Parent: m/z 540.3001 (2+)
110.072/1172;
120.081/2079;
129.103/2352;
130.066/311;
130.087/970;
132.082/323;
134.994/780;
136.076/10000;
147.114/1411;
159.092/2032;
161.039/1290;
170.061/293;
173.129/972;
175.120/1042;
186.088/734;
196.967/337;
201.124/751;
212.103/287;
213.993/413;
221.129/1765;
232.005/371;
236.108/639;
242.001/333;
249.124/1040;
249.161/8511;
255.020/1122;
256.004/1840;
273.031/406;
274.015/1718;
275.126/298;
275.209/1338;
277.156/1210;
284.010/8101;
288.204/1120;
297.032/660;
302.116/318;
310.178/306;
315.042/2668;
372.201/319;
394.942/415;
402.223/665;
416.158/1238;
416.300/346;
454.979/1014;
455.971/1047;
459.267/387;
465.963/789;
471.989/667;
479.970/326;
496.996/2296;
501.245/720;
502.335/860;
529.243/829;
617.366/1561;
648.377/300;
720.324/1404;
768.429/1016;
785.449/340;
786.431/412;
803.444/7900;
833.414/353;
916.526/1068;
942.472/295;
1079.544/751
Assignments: 147.11 -> y1 | 275.21 -> y2 | 502.34 -> y4 | 617.37 -> y5 | 803.44 -> y6 | 402.22 -> y6^2 | 916.53 -> y7 | 277.16 -> b2 | 129.10 -> y1-H2O | 130.09 -> y1-NH3 | 249.16 -> a2 | 302.12 -> internal WN[Deamidated] | 416.16 -> internal WN[Deamidated]N | 529.24 -> internal LWN[Deamidated]N | 136.08 -> imm(Y) | 159.09 -> imm(W)
Likeliest peptide: YLWN[Deamidated]NIKK
Estimated probability: 95%
Also possible: none
Modifications: deamidation on N4; Calculated monoisotopic mass: 1078.5811 Da; Matched intensity: 48%; Backbone bonds with an ion: 6 of 7; From protein: Calpain small subunit 2 (CAPNS2, Q96L46); Organism: Homo sapiens; Neutral mass: 1078.586 Da

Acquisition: Species sampled: Homo sapiens. Peptides were generated by digestion with trypsin. Ion dissociation was performed by HCD.